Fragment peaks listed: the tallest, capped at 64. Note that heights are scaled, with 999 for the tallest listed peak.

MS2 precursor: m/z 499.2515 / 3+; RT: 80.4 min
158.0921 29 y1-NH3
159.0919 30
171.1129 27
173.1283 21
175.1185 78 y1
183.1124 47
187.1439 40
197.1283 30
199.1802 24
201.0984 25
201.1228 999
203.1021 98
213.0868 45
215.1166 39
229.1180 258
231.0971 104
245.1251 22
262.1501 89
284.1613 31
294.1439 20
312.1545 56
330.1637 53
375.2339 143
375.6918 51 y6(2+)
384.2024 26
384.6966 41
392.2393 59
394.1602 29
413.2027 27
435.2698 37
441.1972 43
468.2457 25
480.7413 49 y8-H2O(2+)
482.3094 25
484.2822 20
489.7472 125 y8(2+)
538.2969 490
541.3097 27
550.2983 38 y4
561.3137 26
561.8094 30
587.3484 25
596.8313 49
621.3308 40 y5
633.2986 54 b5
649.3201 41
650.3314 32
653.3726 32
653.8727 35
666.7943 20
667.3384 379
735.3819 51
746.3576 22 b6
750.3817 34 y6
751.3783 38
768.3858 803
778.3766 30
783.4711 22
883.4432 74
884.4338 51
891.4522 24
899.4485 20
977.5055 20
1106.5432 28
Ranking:
#1 (ac)-YLQADIEAFDIR, 85%
#2 something unlisted, 15%
Mass error: -1.9 ppm | Share of listed intensity explained: 10% | Cleavages seen: 6 of 11 | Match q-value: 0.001 | Order not fixed by the main ion series: Y1-A4, F9-I11
Probable second peptide in the scan: DLTEYLSR (2+), giving 229.1180 [b2], 262.1501 [y2], 330.1637 [b3], 375.2339 [y3], 538.2969 [y4], 667.3384 [y5], 768.3858 [y6]

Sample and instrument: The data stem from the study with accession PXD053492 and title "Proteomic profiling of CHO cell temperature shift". Biological source: Cricetulus griseus. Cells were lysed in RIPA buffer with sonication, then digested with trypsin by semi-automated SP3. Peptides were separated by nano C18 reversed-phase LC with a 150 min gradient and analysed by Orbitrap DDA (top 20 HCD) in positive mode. Experimental condition: strain: CHO-K1 (monoclonal antibody producing); material: cells; medium: SFM-II; treatment: temperature shift to 31 °C. Protein digestion was performed with trypsin. Run on Orbitrap Eclipse, fragmented with HCD.